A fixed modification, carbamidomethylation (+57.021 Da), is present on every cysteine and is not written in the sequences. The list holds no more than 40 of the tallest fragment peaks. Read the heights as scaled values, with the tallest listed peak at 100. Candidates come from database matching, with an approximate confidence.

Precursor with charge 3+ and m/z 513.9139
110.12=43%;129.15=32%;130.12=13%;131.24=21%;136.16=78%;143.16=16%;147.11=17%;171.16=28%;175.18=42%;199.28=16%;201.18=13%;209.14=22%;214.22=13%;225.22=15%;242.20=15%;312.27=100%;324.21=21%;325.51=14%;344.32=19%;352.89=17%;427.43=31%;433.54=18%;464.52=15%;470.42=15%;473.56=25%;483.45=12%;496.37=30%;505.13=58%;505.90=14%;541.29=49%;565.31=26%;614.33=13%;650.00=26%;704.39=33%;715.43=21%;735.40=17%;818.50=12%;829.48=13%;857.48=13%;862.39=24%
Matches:
1. LQHADIGTYNDHR: firm
Formula: C65H98N22O22 | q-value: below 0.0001 | Precursor neutral mass: 1538.720 Da | Order taken from the database: L1-Q2, H3-D5
Assigned peaks: 110.12 = Imm-H, 136.16 = Imm-Y, 175.18 = y1, 214.22 = a2 or y3++, 225.22 = b2-NH3, 242.20 = b2, 312.27 = y2, 352.89 = y5++, 427.43 = y3, 541.29 = y4, 565.31 = b5, 650.00 = y11++, 704.39 = y5, 735.40 = b7, 818.50 = b8-H2O, 862.39 = y7

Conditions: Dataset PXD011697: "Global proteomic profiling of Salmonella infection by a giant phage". Sample details: organism: Salmonella enterica serovar Typhimurium; material: cells; medium: M9CA medium with glucose. The peptides result from digestion with trypsin. The peptides were measured on Orbitrap Fusion Lumos. Low-resolution MS/MS; allow 0.5 m/z on fragment masses.